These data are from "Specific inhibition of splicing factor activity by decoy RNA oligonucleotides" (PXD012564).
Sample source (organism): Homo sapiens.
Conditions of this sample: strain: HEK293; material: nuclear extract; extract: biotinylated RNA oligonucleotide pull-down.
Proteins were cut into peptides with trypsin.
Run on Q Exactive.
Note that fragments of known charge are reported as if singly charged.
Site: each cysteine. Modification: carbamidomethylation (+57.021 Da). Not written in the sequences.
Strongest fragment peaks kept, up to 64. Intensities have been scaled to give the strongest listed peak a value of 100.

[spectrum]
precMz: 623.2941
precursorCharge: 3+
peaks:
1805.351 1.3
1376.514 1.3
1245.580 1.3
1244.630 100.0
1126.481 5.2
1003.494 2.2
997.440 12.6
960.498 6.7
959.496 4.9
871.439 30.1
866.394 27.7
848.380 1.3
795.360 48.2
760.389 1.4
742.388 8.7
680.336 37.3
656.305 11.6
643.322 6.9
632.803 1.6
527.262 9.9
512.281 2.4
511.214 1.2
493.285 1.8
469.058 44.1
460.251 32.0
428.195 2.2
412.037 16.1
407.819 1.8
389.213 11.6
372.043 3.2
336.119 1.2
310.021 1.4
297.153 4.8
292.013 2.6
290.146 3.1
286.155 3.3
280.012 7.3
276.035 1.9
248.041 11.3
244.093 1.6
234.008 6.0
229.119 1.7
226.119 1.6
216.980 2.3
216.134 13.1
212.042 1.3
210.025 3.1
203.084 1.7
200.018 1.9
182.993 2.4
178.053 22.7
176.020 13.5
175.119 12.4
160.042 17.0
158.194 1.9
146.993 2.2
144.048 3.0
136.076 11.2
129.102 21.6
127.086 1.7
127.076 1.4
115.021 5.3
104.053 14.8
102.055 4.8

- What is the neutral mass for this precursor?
  That works out to 1866.860 Da: (m/z − 1.00728) × 3.

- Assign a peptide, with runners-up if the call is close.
  SKPGAAMVEMADGYAVDR
Est. probability: 99%

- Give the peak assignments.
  {"y7": 795.360, "y6": 680.336, "y4": 460.251, "b9": 871.439, "y8": 866.394, "imm M": 104.053, "b2": 216.134, "y9": 997.440, "y1": 175.119, "y3": 389.213, "imm Y": 136.076, "int PGAAMV": 527.262, "b8": 742.388, "b7": 643.322, "y10": 1126.481, "int PGAA": 297.153, "imm E": 102.055, "y2": 290.146, "b6": 512.281, "int PGAAM": 428.195, "int AM": 203.084, "int VE": 229.119, "int PGA": 226.119, "int ADG": 244.093, "int DGY": 336.119}